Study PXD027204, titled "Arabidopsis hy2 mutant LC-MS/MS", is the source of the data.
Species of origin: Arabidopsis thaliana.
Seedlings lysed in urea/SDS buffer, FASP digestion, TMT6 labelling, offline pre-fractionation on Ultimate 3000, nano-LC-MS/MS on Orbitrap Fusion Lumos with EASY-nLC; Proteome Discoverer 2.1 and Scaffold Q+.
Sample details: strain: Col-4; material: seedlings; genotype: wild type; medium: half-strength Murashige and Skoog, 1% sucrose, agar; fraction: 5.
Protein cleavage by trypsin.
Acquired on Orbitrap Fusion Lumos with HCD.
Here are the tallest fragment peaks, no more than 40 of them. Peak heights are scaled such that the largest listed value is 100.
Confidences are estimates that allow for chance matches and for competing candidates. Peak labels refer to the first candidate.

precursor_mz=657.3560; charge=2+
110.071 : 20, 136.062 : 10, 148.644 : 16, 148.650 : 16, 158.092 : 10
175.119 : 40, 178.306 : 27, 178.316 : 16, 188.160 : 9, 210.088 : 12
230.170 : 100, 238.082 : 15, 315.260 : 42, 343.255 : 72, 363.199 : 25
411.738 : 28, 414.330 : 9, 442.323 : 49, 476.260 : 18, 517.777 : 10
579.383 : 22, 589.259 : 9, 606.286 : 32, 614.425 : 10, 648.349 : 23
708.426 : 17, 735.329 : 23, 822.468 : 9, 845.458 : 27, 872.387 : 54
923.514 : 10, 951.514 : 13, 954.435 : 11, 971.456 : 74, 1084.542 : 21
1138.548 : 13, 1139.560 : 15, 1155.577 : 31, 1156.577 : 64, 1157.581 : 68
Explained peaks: 175.119 -> y1; 363.199 -> y3; 606.286 -> y5; 735.329 -> y6; 872.387 -> y7; 971.456 -> y8; 343.255 -> b1; 442.323 -> b2; 579.383 -> b3; 708.426 -> b4; 822.468 -> b5; 411.738 -> b5^2+; 951.514 -> b6; 476.260 -> b6^2+; 158.092 -> y1-NH3; 589.259 -> y5-NH3; 954.435 -> y8-NH3; 517.777 -> b7-H2O^2+; 315.260 -> a1; 414.330 -> a2; 923.514 -> a6; 648.349 -> p-H2O^2+; 110.071 -> Imm-H; 230.170 -> tag ion
Sequences that fit:
1. [+229.1629]-IVHENETSR: very strong, 99%
PTMs: a TMT 6/10/11-plex tag on the N-terminus | Formula: C52[13C]4H93N16[15N]O19 | Intensity explained: 66% | Measured neutral mass: 1312.697 Da